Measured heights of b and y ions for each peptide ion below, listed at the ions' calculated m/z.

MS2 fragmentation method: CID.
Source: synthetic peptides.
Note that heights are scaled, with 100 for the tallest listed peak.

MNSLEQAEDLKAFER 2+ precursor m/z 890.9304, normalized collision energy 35
304.162 6 y(2)
333.123 7 b(3)
446.207 2 b(4)
451.230 28 y(3)
504.261 1 y(8)^2
522.267 80 y(4)
575.249 7 b(5)
603.809 6 y(10)^2
630.300 1 b(11)^2
650.362 44 y(5)
668.331 20 y(11)^2
703.308 8 b(6)
724.873 21 y(12)^2
739.353 5 b(13)^2
763.446 100 y(6)
768.389 73 y(13)^2
774.345 10 b(7)
825.410 27 y(14)^2
878.473 50 y(7)
903.388 3 b(8)
1007.516 78 y(8)
1018.415 27 b(9)
1078.553 100 y(9)
1131.499 15 b(10)
1206.611 72 y(10)
1259.594 7 b(11)
1330.631 18 b(12)
1335.654 54 y(11)
1448.738 7 y(12)
1477.699 7 b(13)
1535.770 7 y(13)
1606.742 9 b(14)
1649.813 1 y(14)

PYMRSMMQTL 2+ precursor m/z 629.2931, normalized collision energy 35
233.150 22 y(2)
261.123 10 b(2)
318.152 1 b(5)^2
361.208 8 y(3)
392.164 3 b(3)
449.193 4 b(7)^2
492.249 7 y(4)
499.235 17 y(8)^2
513.222 47 b(8)^2
548.265 13 b(4)
563.746 100 b(9)^2
623.289 2 y(5)
635.297 2 b(5)
710.321 2 y(6)
766.337 22 b(6)
866.422 8 y(7)
897.378 38 b(7)
997.463 19 y(8)
1025.437 40 b(8)
1126.484 4 b(9)
1160.526 3 y(9)

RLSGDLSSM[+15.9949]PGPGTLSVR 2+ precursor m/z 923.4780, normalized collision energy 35
270.192 1 b(2)
274.187 1 y(2)
357.224 3 b(3)
361.219 1 y(3)
414.246 3 b(4)
442.253 1 y(9)^2
474.303 2 y(4)
482.232 1 b(9)^2
529.273 100 b(5)
559.269 1 b(11)^2
559.287 1 y(11)^2
575.351 1 y(5)
607.795 1 b(12)^2
632.373 2 y(6)
636.306 2 b(13)^2
642.357 6 b(6)
659.345 3 y(13)^2
686.830 3 b(14)^2
729.389 10 b(7)
729.425 10 y(7)
743.372 2 b(15)^2
745.369 5 y(15)^2
786.447 5 y(8)
816.421 15 b(8)
836.422 10 b(17)^2
845.427 2 y(17)^2
883.500 56 y(9)
963.456 15 b(9)
1030.535 3 y(10)
1060.509 1 b(10)
1117.531 7 b(11)
1117.567 7 y(11)
1204.599 3 y(12)
1214.583 1 b(12)
1271.605 1 b(13)
1317.683 58 y(13)
1372.653 2 b(14)
1432.710 1 y(14)
1485.737 2 b(15)
1489.732 1 y(15)
1572.769 2 b(16)
1576.764 1 y(16)
1671.837 8 b(17)
1689.848 4 y(17)

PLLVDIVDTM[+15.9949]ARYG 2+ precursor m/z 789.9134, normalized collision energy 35
239.103 1 y(2)
324.228 26 b(3)
395.204 21 y(3)
415.179 1 y(7)^2
423.297 20 b(4)
464.713 1 y(8)^2
466.241 17 y(4)
521.255 3 y(9)^2
538.324 38 b(5)
613.276 11 y(5)
628.303 1 y(11)^2
651.408 32 b(6)
670.866 100 b(12)^2
684.845 1 y(12)^2
714.324 44 y(6)
741.387 1 y(13)^2
750.476 28 b(7)
752.397 52 b(13)^2
829.351 70 y(7)
865.503 28 b(8)
928.419 92 y(8)
966.551 7 b(9)
1041.503 42 y(9)
1113.586 6 b(10)
1156.530 82 y(10)
1184.623 6 b(11)
1255.599 39 y(11)
1340.724 3 b(12)
1368.683 25 y(12)
1481.767 1 y(13)

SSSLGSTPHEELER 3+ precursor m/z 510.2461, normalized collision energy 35
175.071 4 b(2)
175.119 4 y(1)
209.126 1 y(3)^2
262.103 2 b(3)
304.162 1 y(2)
375.187 4 b(4)
406.698 5 y(6)^2
417.246 1 y(3)
432.209 1 b(5)
455.225 6 y(7)^2
492.225 7 b(10)^2
505.749 1 y(8)^2
519.241 1 b(6)
546.288 1 y(4)
549.265 11 y(9)^2
556.746 1 b(11)^2
577.775 100 y(10)^2
613.288 1 b(12)^2
620.289 1 b(7)
634.318 26 y(11)^2
675.331 1 y(5)
677.810 72 b(13)^2
677.833 72 y(12)^2
717.341 1 b(8)
721.350 2 y(13)^2
812.390 1 y(6)
909.442 1 y(7)
1010.490 1 y(8)

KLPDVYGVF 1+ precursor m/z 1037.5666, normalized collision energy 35
339.239 1 b(3)
454.266 7 b(4)
485.239 2 y(4)
553.334 10 b(5)
584.308 1 y(5)
699.335 7 y(6)
716.398 15 b(6)
773.419 10 b(7)
796.388 40 y(7)
872.488 100 b(8)
909.472 9 y(8)

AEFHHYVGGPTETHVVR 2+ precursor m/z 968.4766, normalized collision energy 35
274.187 1 y(2)
373.256 1 y(3)
469.756 1 y(8)^2
485.214 8 b(4)
498.267 1 y(9)^2
499.728 1 b(9)^2
510.315 4 y(4)
526.778 1 y(10)^2
576.312 1 y(11)^2
611.362 13 y(5)
622.273 17 b(5)
657.844 1 y(12)^2
663.299 1 b(12)^2
726.373 24 y(13)^2
740.405 4 y(6)
782.352 2 b(14)^2
785.337 39 b(6)
794.903 23 y(14)^2
831.887 2 b(15)^2
841.453 2 y(7)
868.437 48 y(15)^2
881.421 4 b(16)^2
884.405 47 b(7)
932.958 2 y(16)^2
938.505 24 y(8)
941.426 16 b(8)
995.527 24 y(9)
998.448 8 b(9)
1052.548 100 y(10)
1095.501 1 b(10)
1151.617 71 y(11)
1196.548 1 b(11)
1314.680 72 y(12)
1325.591 7 b(12)
1426.639 2 b(13)
1451.739 37 y(13)
1563.698 2 b(14)
1588.798 1 y(14)
1662.766 2 b(15)
1735.866 1 y(15)
1761.834 7 b(16)

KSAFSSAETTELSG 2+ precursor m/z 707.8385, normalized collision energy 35
216.134 1 b(2)
276.155 6 y(3)
287.171 1 b(3)
340.174 1 b(7)^2
405.198 5 y(4)
434.240 12 b(4)
455.219 1 b(9)^2
506.246 8 y(5)
521.272 11 b(5)
570.264 29 b(11)^2
607.293 9 y(6)
608.304 20 b(6)
626.806 100 b(12)^2
670.322 93 b(13)^2
679.341 17 b(7)
736.336 6 y(7)
807.373 8 y(8)
808.384 22 b(8)
894.405 4 y(9)
909.431 10 b(9)
981.437 7 y(10)
1010.479 13 b(10)
1128.505 2 y(11)
1139.521 45 b(11)
1199.543 1 y(12)
1252.606 19 b(12)
1286.575 1 y(13)